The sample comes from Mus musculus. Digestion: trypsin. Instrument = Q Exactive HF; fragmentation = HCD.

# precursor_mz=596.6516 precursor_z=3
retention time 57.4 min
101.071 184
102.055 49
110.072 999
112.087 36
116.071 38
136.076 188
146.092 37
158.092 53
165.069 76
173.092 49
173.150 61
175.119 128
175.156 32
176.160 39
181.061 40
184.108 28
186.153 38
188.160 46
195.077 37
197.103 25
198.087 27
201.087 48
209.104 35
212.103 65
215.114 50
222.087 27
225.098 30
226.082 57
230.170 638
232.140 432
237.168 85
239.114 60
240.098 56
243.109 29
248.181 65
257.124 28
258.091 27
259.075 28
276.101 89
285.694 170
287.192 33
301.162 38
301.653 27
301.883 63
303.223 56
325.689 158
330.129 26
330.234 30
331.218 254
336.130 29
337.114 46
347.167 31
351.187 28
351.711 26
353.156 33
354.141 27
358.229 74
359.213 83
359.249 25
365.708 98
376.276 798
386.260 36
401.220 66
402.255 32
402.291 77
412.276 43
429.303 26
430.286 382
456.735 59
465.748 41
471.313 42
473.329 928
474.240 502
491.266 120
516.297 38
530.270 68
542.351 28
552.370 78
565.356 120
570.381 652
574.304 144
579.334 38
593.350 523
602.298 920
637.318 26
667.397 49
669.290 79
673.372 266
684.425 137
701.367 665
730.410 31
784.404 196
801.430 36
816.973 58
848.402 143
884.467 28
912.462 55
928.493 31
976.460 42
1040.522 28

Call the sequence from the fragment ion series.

The precursor at m/z 596.6516, charge 3+, has a neutral mass of 1786.933 Da.

y series (read from the C-terminus; start 19.018, water plus a proton):
y1 376.276: +357.258 = K(+229.16)
y2 473.329: +97.053 = P
y3 570.381: +97.052 = P
y4 684.425: +114.044 = N
The whole peptide (MH+) lies 1103.52 above the last y ion, matching residues left unassigned

b ions read from the N-terminal end; the starting point is a proton (1.007):
b1 359.213: +358.206 = E with the terminal +229.16
b2 474.240: +115.027 = D
b3 602.298: +128.058 = Q
b4 701.367: +99.069 = V
b5 848.402: +147.035 = M(+15.99)
b6 976.460: +128.058 = Q

b 976.460 plus y 684.425 differs from the neutral mass plus two protons by 128.06 = Q

[TMT6plex]-EDQVM[Oxidation]QQNPPK[TMT6plex], calculated mass 1786.929 Da, is the peptide that was matched.

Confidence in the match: confident
What each peak is:
101.071	Imm-Q
102.055	Imm-E
184.108	internal NP-CO
212.103	internal NP
215.114	internal QN-CO
230.170	whole tag
237.168	y2^2
243.109	internal QN
257.124	internal QQ
276.101	internal M[Oxidation]Q
285.694	y3^2
331.218	a1
359.213	b1
359.249	y1-NH3
376.276	y1
473.329	y2
474.240	b2
552.370	y3-H2O
570.381	y3
574.304	a3
602.298	b3
667.397	y4-NH3
673.372	a4
684.425	y4
701.367	b4
784.404	b5-CH4SO
848.402	b5
912.462	b6-CH4SO
976.460	b6
1040.522	b7-CH4SO